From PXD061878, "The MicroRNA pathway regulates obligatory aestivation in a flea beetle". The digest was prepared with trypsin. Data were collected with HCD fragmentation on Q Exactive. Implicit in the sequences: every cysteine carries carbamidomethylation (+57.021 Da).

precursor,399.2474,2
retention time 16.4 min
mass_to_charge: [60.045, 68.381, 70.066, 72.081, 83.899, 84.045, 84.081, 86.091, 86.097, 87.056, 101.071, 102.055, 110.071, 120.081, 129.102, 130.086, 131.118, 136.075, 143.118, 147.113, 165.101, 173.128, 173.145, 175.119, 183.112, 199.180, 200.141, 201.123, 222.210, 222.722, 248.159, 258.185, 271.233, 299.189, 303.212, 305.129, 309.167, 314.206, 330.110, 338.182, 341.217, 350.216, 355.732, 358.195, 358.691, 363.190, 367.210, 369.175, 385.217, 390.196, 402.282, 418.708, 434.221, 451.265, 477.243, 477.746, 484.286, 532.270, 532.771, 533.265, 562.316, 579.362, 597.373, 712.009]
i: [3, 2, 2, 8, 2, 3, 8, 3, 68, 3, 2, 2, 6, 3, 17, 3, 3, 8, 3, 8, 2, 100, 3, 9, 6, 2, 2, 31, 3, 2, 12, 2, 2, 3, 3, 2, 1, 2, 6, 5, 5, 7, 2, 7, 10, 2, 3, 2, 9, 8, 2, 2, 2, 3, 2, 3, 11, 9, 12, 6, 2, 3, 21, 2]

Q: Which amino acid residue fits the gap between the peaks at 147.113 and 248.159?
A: The residue mass of threonine (T) is 101.048, which matches the gap of 101.046.

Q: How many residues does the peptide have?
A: It has 7 residues.

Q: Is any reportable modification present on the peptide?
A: No reportable modification.

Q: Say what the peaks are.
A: 147.113 y1 +K, 248.159 y2 +T, 385.217 y3 +H, 484.286 y4 +V, 597.373 y5 +L, 299.189 y5^2+, 355.732 y6^2+ +L, 201.123 b2 +SL, 314.206 b3 +L, 129.102 y1-H2O, 130.086 y1-NH3, 367.210 y3-H2O, 579.362 y5-H2O, 183.112 b2-H2O, 60.045 a1, 173.128 a2, 338.182 internal VHT, 350.216 internal LVH, 451.265 internal LVHT, 72.081 imm. V, 84.081 imm. K-NH3, 86.097 imm. L/I, 110.071 imm. H

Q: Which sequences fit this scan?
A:
#1 SLLVHTK (almost certain)